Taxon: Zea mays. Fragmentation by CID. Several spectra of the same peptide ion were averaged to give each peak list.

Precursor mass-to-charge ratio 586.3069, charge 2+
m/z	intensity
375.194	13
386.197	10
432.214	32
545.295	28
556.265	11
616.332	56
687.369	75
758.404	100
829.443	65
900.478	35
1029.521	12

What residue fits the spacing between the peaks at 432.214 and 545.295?
The two peaks differ by 113.081; this matches leucine or isoleucine (L/I), residue mass 113.084.

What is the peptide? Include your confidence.
- AAEAAAAALGGGGGK, 99%

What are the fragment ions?
y5 375.194 | y6 432.214 | y7 545.295 | b7 556.265 | y8 616.332 | y9 687.369 | y10 758.404 | y11 829.443 | y12 900.478 | y13 1029.521

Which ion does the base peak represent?
For m/z 758.404, the assignment is y10: the last 10 residues (AAALGGGGGK), charge 1+.

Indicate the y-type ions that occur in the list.
y5, y6, y7, y8, y9, y10, y11, y12 and y13.

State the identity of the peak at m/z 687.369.
The ion observed at m/z 687.369 is y9. It represents the last 9 residues (AALGGGGGK), charge 1+.